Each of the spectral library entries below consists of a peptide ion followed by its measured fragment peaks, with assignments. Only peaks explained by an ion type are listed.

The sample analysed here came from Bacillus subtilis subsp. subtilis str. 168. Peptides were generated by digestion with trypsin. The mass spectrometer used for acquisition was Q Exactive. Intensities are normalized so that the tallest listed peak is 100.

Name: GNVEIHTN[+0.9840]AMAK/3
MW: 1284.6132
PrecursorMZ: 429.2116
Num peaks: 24
102.056 6 imm(E)
104.054 8 imm(M)
110.072 66 imm(H)
129.103 100 y1-H2O
130.087 37 y1-NH3
147.113 65 y1
155.045 31 b2-NH3
172.072 59 b2
200.140 10 y2-H2O
201.124 18 y2-NH3
218.150 27 y2
254.114 11 b3-NH3
349.191 9 y3
362.181 8 internal-EIH-H2O
380.195 10 internal-EIH
508.250 7 y9^2
535.255 18 y5
636.305 38 y6
755.352 39 y7-H2O
773.363 79 y7
868.440 20 y8-H2O
886.448 27 y8
997.478 40 y9-H2O
1114.551 11 y10
Probability: 95%